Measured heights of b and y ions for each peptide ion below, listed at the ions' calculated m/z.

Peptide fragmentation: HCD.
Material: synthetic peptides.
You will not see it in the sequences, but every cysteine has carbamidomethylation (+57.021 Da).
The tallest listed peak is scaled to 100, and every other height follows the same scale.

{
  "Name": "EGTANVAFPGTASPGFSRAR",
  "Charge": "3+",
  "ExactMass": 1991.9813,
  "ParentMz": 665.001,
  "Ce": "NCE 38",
  "productMz": [175.119, 187.071, 246.156, 288.119, 359.156, 395.720, 402.257, 439.236, 473.199, 474.754, 489.289, 525.278, 553.789, 602.315, 636.358, 643.305, 675.849, 693.379, 711.368, 760.902, 790.432, 817.924, 853.442, 877.464, 903.966, 932.477, 948.501, 1049.549, 1106.570, 1203.623, 1350.691, 1421.728],
  "rel_int": [12, 8, 4, 9, 1, 9, 1, 6, 2, 4, 1, 3, 7, 100, 1, 1, 26, 1, 39, 11, 10, 10, 4, 4, 1, 2, 3, 2, 3, 7, 1, 1],
  "annotation": ["y1", "b2", "y2", "b3", "b4", "y7^2+", "y3", "y8^2+", "b5", "y9^2+", "y4", "y10^2+", "y11^2+", "y12^2+", "y5", "b7", "y13^2+", "y6", "y14^2+", "y15^2+", "y7", "y16^2+", "y17^2+", "y8", "y18^2+", "y19^2+", "y9", "y10", "y11", "y12", "y13", "y14"]
}

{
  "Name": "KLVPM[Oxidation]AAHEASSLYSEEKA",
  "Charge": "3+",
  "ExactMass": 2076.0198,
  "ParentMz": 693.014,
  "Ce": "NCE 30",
  "productMz": [218.150, 242.186, 293.175, 341.255, 347.193, 432.742, 476.235, 497.263, 532.781, 563.267, 576.298, 619.814, 675.812, 676.356, 726.330, 746.849, 757.887, 801.403, 820.367, 839.415, 864.476, 865.925, 868.893, 918.428, 926.447, 930.446, 974.970, 1013.479, 1084.516, 1213.558, 1350.617],
  "rel_int": [38, 20, 2, 54, 16, 19, 7, 23, 17, 19, 9, 18, 10, 13, 18, 3, 9, 9, 5, 9, 4, 7, 100, 35, 10, 10, 12, 18, 16, 10, 6],
  "annotation": ["y2", "b2", "b5^2+", "b3", "y3", "b8^2+", "y4", "b9^2+", "b10^2+", "y5", "b11^2+", "b12^2+", "y12^2+", "b13^2+", "y6", "y14^2+", "b14^2+", "b15^2+", "y15^2+", "y7", "b8", "b16^2+", "y16^2+", "y17^2+", "y8", "b17^2+", "y18^2+", "y9", "y10", "y11", "y12"]
}

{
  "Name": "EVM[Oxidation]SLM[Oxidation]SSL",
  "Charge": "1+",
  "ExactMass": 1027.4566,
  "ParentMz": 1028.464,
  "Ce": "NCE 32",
  "productMz": [132.102, 219.134, 229.118, 376.154, 453.201, 463.186, 566.285, 576.270, 723.305, 800.353, 810.337],
  "rel_int": [4, 10, 18, 100, 58, 75, 20, 44, 31, 14, 9],
  "annotation": ["y1", "y2", "b2", "b3", "y4", "b4", "y5", "b5", "b6", "y7", "b7"]
}

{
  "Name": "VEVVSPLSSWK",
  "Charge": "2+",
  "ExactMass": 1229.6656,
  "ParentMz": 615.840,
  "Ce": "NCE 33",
  "productMz": [147.113, 229.118, 310.674, 328.187, 333.192, 359.200, 402.716, 420.224, 427.255, 452.250, 507.256, 514.287, 620.340, 717.393, 804.425, 903.493, 1002.562, 1131.604],
  "rel_int": [2, 100, 1, 28, 5, 4, 3, 7, 2, 1, 11, 1, 2, 35, 53, 37, 37, 5],
  "annotation": ["y1", "b2", "y5^2+", "b3", "y2", "y6^2+", "y7^2+", "y3", "b4", "y8^2+", "y4", "b5", "y5", "y6", "y7", "y8", "y9", "y10"]
}

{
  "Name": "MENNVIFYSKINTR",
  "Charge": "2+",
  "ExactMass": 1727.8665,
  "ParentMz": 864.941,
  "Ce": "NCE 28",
  "productMz": [175.119, 261.090, 390.210, 489.176, 503.294, 514.780, 588.245, 631.389, 701.329, 718.421, 734.899, 881.484, 1028.552, 1141.636, 1354.748],
  "rel_int": [6, 10, 12, 24, 19, 6, 44, 8, 8, 38, 33, 43, 98, 100, 11],
  "annotation": ["y1", "b2", "y3", "b4", "y4", "y8^2+", "b5", "y5", "b6", "y6", "y12^2+", "y7", "y8", "y9", "y11"]
}

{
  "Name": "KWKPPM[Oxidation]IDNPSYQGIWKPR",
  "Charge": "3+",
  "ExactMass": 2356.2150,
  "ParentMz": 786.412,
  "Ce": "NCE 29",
  "productMz": [175.119, 272.172, 315.182, 400.267, 443.277, 563.789, 586.346, 616.333, 673.354, 737.363, 756.452, 884.510, 909.454, 957.980, 1022.028, 1047.573, 1126.571, 1134.605, 1231.658],
  "rel_int": [56, 29, 30, 16, 26, 12, 28, 31, 16, 9, 62, 47, 17, 100, 13, 24, 16, 11, 20],
  "annotation": ["y1", "y2", "b2", "y3", "b3", "b9^2+", "y4", "y10^2+", "y11^2+", "b12^2+", "y6", "y7", "y15^2+", "y16^2+", "y17^2+", "y8", "b9", "y9", "y10"]
}

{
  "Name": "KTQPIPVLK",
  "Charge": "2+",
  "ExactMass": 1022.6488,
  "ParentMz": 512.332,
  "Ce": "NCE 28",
  "productMz": [147.113, 230.150, 260.197, 284.676, 333.203, 358.208, 359.265, 382.737, 397.760, 448.284, 455.261, 456.318, 568.345, 665.398, 666.455, 764.466, 794.513, 877.551, 895.561],
  "rel_int": [35, 13, 33, 4, 17, 15, 3, 2, 1, 1, 2, 65, 23, 2, 100, 48, 16, 34, 68],
  "annotation": ["y1", "b2", "y2", "b5^2+", "b6^2+", "b3", "y3", "b7^2+", "y7^2+", "y8^2+", "b4", "y4", "b5", "b6", "y6", "b7", "y7", "b8", "y8"]
}

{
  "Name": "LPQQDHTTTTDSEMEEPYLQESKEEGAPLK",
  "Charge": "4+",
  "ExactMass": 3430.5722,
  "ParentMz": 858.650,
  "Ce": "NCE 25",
  "productMz": [147.113, 211.144, 357.250, 410.701, 461.225, 485.308, 511.749, 562.273, 608.314, 614.351, 619.786, 659.987, 663.302, 727.823, 743.393, 793.344, 794.914, 804.037, 820.395, 857.865, 921.442, 922.386, 923.957, 958.520, 983.098, 989.477, 1022.490, 1031.800, 1053.999, 1074.486, 1087.563, 1097.515, 1106.837, 1123.538, 1155.028, 1173.016, 1205.552, 1215.622, 1238.565, 1256.076, 1306.600, 1454.639],
  "rel_int": [9, 9, 18, 13, 9, 12, 16, 10, 5, 4, 62, 9, 26, 70, 7, 28, 92, 5, 4, 38, 9, 31, 82, 6, 9, 100, 5, 5, 25, 6, 15, 36, 5, 5, 26, 4, 17, 6, 7, 7, 6, 4],
  "annotation": ["y1", "b2", "y3", "b7^2+", "b8^2+", "y5", "b9^2+", "b10^2+", "y11^2+", "y6", "b11^2+", "y17^3+", "b12^2+", "b13^2+", "y7", "b14^2+", "y14^2+", "y21^3+", "b7", "b15^2+", "b8", "b16^2+", "y16^2+", "y9", "b25^3+", "y17^2+", "b9", "y27^3+", "y18^2+", "y28^3+", "y10", "y19^2+", "y29^3+", "b10", "y20^2+", "b20^2+", "y21^2+", "y11", "b11", "y22^2+", "y23^2+", "b13"]
}

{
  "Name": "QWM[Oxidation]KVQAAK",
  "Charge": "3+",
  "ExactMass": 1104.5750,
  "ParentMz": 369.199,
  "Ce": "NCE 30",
  "productMz": [147.113, 218.150, 289.187, 322.708, 396.226, 417.246, 480.242, 516.314, 644.409],
  "rel_int": [100, 42, 48, 16, 20, 39, 8, 59, 14],
  "annotation": ["y1", "y2", "y3", "y6^2+", "y7^2+", "y4", "b8^2+", "y5", "y6"]
}